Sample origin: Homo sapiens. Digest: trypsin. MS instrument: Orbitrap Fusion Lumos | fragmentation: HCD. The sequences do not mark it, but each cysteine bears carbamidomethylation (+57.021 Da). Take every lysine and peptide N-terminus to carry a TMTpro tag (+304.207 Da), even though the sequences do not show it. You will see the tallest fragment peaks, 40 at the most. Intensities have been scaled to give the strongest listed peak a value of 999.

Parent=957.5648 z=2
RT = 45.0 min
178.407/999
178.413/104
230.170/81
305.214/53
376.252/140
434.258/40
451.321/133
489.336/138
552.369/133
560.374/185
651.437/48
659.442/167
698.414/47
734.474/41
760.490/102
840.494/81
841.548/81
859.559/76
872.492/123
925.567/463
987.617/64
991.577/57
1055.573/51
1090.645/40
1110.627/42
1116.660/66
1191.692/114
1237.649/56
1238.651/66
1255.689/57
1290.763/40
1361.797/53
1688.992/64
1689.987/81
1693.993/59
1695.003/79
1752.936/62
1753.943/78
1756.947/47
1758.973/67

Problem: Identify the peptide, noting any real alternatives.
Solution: AIAVTVQEM(ox)VTK, confident

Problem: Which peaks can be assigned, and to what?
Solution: tag ion at 305.214, b1 at 376.252, y1 at 451.321, b2 at 489.336, y2 at 552.369, b3 at 560.374, y3 at 651.437, b4 at 659.442, y4-64 at 734.474, b5 at 760.490, b6-18 at 841.548, b6 at 859.559, precursor-64^2 at 925.567, b7 at 987.617, y6-64 at 991.577, y6 at 1055.573, y7-64 at 1090.645, b8 at 1116.660, y8-64 at 1191.692, y8 at 1255.689, y9-64 at 1290.763, y10-64 at 1361.797

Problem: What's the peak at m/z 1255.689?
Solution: The ion at m/z 1255.689 is y8, corresponding to the last 8 residues (TVQEMVTK), charge 1+.

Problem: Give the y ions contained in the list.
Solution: y1, y2, y3, y6 and y8.

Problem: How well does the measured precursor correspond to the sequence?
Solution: Since the calculated m/z is 957.5649, the error works out to -0.1 ppm.

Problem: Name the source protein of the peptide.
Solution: Talin-1 (TLN1, Q9Y490), residues 1863 to 1874.